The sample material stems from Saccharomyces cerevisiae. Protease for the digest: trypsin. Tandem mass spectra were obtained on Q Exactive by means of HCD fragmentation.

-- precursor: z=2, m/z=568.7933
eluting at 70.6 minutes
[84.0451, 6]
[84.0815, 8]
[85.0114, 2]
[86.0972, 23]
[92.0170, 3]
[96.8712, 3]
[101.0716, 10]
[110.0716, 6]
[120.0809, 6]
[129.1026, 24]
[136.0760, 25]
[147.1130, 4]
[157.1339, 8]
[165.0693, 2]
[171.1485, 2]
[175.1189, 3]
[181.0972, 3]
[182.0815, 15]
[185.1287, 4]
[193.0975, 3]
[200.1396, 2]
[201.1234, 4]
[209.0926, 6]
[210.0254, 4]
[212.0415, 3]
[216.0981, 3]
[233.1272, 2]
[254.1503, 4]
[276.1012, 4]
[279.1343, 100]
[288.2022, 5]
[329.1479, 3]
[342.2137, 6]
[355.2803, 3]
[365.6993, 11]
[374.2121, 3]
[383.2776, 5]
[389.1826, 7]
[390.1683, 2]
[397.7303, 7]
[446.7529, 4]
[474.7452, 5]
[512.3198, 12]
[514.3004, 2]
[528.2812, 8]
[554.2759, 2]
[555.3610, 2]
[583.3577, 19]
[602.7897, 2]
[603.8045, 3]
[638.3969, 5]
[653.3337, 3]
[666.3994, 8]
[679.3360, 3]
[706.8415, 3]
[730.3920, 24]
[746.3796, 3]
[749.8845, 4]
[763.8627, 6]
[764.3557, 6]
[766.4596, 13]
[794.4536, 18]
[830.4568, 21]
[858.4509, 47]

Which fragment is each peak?
182.0815	y_1 +Y
279.1343	y_2 +P
383.2776	b_3 +RLI
512.3198	b_4 +E
583.3577	b_5 +A
730.3920	b_6 +M[Oxidation]
365.6993	b_6++
858.4509	b_7 +Q
389.1826	y_3-H2O
390.1683	y_3-NH3
794.4536	b_7-CH4SO
355.2803	a_3
555.3610	a_5
830.4568	a_7
276.1012	int(M[Oxidation]Q)
84.0451	imm(E-H2O)
86.0972	imm(L/I)
101.0716	imm(Q)
136.0760	imm(Y)

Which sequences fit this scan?
RLIEAM[Oxidation]QPY (99%)

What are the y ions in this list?
y1 and y2.

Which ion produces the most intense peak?
The peak at m/z 279.1343 belongs to y_2, i.e. the last 2 residues (PY), charge 1+.